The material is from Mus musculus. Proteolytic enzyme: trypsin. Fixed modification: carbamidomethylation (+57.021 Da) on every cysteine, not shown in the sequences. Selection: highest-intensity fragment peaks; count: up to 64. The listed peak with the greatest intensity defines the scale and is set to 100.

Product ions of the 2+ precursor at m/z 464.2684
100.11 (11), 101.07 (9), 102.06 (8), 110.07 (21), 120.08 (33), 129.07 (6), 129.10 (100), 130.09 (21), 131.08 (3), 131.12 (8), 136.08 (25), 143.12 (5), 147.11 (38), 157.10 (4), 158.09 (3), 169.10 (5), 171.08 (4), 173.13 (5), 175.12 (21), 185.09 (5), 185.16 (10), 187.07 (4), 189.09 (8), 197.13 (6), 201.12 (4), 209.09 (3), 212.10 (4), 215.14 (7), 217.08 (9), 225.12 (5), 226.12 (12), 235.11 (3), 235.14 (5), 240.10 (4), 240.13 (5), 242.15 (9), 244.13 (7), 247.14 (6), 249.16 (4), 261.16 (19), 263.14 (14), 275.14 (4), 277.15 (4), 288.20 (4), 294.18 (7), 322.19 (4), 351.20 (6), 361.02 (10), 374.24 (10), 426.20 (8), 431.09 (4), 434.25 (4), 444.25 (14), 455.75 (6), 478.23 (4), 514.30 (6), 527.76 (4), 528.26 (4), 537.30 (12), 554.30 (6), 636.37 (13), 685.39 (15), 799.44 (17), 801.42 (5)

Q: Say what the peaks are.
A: 147.11 (y1), 261.16 (y2), 374.24 (y3), 537.30 (y4), 636.37 (y5), 799.44 (y6), 554.30 (b4), 129.10 (y1-18), 130.09 (y1-17), 244.13 (y2-17), 275.14 (b2-17), 455.75 (precursor-17(2+)), 136.08 (Y immonium)

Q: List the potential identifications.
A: KYVYLNK (0.99)

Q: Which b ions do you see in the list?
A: b4.

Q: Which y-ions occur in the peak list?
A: y1, y2, y3, y4, y5 and y6.

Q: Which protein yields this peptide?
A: Ectonucleotide pyrophosphatase/phosphodiesterase family member 1 (Enpp1, P06802), residues 415 to 421.